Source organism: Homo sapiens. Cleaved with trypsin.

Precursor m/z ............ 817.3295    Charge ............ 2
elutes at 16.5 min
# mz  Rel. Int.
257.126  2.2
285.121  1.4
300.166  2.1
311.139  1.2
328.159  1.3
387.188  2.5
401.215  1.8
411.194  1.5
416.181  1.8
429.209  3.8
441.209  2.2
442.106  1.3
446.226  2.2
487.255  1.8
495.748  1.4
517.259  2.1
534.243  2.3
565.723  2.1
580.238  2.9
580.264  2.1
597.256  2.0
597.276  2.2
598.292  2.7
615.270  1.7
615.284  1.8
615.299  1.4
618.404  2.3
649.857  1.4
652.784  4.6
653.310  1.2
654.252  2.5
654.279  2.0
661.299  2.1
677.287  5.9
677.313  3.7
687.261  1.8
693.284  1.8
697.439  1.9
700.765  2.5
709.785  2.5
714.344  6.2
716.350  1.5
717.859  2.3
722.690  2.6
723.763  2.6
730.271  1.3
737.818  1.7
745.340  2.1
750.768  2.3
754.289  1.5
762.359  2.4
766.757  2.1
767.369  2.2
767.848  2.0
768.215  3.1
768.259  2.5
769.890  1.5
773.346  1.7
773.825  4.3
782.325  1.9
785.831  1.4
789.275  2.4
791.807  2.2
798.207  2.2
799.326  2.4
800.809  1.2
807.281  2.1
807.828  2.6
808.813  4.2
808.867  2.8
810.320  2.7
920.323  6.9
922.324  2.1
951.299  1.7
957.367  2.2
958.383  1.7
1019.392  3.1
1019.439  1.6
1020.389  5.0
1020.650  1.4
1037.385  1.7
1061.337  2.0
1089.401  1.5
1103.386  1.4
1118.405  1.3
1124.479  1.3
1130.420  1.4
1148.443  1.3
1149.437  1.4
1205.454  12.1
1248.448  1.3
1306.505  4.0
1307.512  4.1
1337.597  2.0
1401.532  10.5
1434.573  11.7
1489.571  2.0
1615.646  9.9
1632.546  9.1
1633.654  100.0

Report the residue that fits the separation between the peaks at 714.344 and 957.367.
The peaks are 243.023 apart, matching tyrosine (Y) with phosphorylation with residue mass 243.030.

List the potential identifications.
AQGATGEVY[Phospho]C[Carbamidomethyl]PSGEK
Estimated probability: 0.99

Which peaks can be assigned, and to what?
517.259 y5; 677.287 y6; 920.323 y7; 1019.392 y8; 1148.443 y9; 1205.454 y10; 1306.505 y11; 1434.573 y13; 257.126 b3; 328.159 b4; 429.209 b5; 615.270 b7; 714.344 b8; 957.367 b9; 1130.420 y9-H2O; 565.723 y9-H2O(2+); 311.139 b4-NH3; 411.194 b5-H2O; 597.256 b7-H2O; 300.166 a4; 401.215 a5; 808.813 p-NH3(2+); 1633.654 p; 387.188 internal TGEV; 1149.437 y9 M+1; 1307.512 y11 M+1

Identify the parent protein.
Probable E3 ubiquitin-protein ligase IRF2BPL (IRF2BPL, Q9H1B7), residues 749 to 763.

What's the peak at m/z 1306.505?
The ion observed at m/z 1306.505 is y11. It represents the last 11 residues (TGEVYCPSGEK), charge 1+.